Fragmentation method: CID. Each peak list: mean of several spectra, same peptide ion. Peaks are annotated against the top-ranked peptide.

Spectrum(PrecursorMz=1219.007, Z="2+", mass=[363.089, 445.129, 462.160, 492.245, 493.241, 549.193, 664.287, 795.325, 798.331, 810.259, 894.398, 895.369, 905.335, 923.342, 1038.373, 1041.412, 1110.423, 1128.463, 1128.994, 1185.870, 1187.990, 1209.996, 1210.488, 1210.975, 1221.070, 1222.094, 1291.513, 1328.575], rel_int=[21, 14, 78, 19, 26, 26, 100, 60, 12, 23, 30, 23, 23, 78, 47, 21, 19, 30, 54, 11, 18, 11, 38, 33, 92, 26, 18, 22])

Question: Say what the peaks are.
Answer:
492.25,y4
664.29,y6 +GD
795.33,y7 +M
894.40,y8 +V
1041.41,y9 +M(+15.99)
1128.46,y10 +S
1328.58,y12 +SL
363.09,b3 +C(+57.02)SD
462.16,b4 +V
549.19,b5 +S
810.26,b7 +C(+57.02)T
923.34,b8 +I
1038.37,b9 +D
1110.42,y10-H2O
905.34,b8-H2O
1291.51,b12-H2O
1210.00,precursor-H2O++
1210.49,precursor-NH3++
1210.98,precursor-NH3++ 13C

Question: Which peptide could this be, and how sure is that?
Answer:
#1 C(+57.02)SDVSC(+57.02)TIDASLSM(+15.99)VMGDDMVK (99%)

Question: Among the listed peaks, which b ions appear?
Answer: b3, b4, b5, b7, b8 and b9.

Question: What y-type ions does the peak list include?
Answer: y4, y6, y7, y8, y9, y10 and y12.